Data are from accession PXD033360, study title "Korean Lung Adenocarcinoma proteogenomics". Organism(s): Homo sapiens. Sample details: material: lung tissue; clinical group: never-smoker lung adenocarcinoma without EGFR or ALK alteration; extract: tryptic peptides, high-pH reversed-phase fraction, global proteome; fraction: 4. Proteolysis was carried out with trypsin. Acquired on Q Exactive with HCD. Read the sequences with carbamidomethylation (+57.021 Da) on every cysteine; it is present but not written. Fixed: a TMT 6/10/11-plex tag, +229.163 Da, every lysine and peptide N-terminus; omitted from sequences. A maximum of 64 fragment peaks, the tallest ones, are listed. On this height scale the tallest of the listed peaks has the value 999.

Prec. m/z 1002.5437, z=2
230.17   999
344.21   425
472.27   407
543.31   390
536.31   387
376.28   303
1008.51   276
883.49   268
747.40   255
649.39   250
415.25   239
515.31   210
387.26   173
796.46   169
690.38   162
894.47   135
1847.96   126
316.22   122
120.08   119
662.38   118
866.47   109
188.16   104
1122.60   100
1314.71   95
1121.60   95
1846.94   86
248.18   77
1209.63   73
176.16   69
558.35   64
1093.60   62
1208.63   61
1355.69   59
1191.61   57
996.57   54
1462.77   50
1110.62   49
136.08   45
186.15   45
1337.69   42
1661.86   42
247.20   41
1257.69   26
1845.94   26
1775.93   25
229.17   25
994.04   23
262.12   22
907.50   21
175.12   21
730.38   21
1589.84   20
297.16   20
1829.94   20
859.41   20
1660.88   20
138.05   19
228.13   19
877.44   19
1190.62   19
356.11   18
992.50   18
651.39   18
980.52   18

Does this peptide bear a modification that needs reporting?
No modification to report.

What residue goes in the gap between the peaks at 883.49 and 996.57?
Gap of 113.08 observed, consistent with residue mass 113.08 for leucine or isoleucine (L/I).

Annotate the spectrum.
{"imm F": 120.08, "NI internal": 228.13, "intact tag": 230.17, "FN internal": 262.12, "a1": 316.22, "b1": 344.21, "y1": 376.28, "a2": 387.26, "b2": 415.25, "b3": 472.27, "a4": 515.31, "y2": 536.31, "b4": 543.31, "y3": 649.39, "a5": 662.38, "b5": 690.38, "b6-NH3": 730.38, "b6": 747.40, "y4": 796.46, "y5-NH3": 866.47, "b7-NH3": 877.44, "y5": 883.49, "b7": 894.47, "a8": 980.52, "y6": 996.57, "b8": 1008.51, "y7-NH3": 1093.60, "y7": 1110.62, "b9": 1121.60, "b9 iso1": 1122.60, "b10-H2O": 1190.62, "b10": 1208.63, "b10 iso1": 1209.63, "y8": 1257.69, "y9": 1314.71, "b11-H2O": 1337.69, "b11": 1355.69, "y12": 1589.84, "y13": 1660.88}

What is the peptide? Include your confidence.
NAGAFGFNISFLCK
Confidence in the match: 99%

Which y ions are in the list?
y1, y2, y3, y4, y5, y6, y7, y8, y9, y12 and y13.

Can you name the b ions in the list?
b1, b2, b3, b4, b5, b6, b7, b8, b9, b10 and b11.

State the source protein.
Protein diaphanous homolog 1 (DIAPH1, O60610), residues 993 to 1006.